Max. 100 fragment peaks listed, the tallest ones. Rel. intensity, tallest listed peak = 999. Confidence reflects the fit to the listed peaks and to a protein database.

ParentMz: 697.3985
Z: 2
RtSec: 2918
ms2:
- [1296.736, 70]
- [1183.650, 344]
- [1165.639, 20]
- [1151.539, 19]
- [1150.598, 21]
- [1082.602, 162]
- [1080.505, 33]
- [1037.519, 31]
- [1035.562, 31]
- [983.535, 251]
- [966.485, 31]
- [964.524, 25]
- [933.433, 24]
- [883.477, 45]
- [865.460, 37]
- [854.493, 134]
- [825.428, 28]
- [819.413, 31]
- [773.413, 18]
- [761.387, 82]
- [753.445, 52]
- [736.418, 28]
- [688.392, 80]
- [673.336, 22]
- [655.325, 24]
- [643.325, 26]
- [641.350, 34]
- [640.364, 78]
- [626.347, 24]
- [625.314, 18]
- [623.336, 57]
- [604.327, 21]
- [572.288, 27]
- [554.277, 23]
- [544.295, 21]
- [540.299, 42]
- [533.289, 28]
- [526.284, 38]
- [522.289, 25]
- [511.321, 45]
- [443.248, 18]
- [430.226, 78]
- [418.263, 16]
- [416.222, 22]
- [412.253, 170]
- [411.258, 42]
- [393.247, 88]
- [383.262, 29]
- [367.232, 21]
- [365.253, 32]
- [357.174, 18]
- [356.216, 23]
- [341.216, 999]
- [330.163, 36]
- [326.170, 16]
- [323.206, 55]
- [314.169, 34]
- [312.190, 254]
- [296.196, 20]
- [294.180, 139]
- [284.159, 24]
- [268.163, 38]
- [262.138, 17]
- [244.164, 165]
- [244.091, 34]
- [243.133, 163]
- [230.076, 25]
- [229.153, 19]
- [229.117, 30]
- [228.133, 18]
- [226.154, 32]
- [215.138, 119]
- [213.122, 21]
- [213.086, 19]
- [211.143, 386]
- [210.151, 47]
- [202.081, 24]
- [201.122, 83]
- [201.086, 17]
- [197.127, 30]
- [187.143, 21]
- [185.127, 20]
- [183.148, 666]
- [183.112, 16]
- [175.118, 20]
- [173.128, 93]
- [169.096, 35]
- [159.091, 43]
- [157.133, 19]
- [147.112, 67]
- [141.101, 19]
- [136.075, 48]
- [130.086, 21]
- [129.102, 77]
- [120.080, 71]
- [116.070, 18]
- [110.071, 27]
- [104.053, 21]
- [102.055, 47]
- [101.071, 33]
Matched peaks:
147.112  y1 +K
244.164  y2 +P
341.216  y3 +P
412.253  y4 +A
511.321  y5 +V
640.364  y6 +E
753.445  y7 +I
854.493  y8 +T
983.535  y9 +E
1082.602  y10 +V
1183.650  y11 +T
1296.736  y12 +L
211.143  b2 +PL
312.190  b3 +T
411.258  b4 +V
540.299  b5 +E
641.350  b6 +T
883.477  b8 +IE
129.102  y1-H2O
130.086  y1-NH3
226.154  y2-H2O
323.206  y3-H2O
533.289  y10-NH3²⁺
1165.639  y11-H2O
294.180  b3-H2O
393.247  b4-H2O
522.289  b5-H2O
623.336  b6-H2O
736.418  b7-H2O
865.460  b8-H2O
964.524  b9-H2O
1035.562  b10-H2O
183.148  a2
383.262  a4
688.392  precursor-H2O²⁺
141.101  int. AP-CO
169.096  int. AP
173.128  int. TV-CO
183.112  int. TV-H2O
187.143  int. LT-CO
197.127  int. LT-H2O
201.122  int. TV
215.138  int. LT
229.117  int. VE
243.133  int. IE
268.163  int. VAP
330.163  int. TVE
443.248  int. LTVE
102.055  imm(E)
Best match: PLTVETIEVAPPK (confidence 99%)
Mods: none; Chemical formula: C64H108N14O20; Precursor mass error: -2.9 ppm; Bonds covered: 12 of 12; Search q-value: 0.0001; Protein match: S-(hydroxymethyl)glutathione dehydrogenase (LOC116288230, A0A6P8HDZ0); Residues: 22-34; Measured neutral mass: 1392.782 Da; Order not shown by the fragments: none

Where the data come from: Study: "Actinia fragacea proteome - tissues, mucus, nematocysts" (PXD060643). Species: Actinia fragacea. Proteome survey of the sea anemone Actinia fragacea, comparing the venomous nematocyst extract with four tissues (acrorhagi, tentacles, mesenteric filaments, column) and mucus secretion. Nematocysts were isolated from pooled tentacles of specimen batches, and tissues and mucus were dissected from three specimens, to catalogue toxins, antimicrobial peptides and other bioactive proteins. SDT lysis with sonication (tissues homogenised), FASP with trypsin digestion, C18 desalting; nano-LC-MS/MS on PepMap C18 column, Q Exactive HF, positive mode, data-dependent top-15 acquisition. Conditions of this sample: extract: SDT buffer protein extract, trypsin digest. Proteins were cut into peptides with trypsin. Acquired on Q Exactive HF with HCD.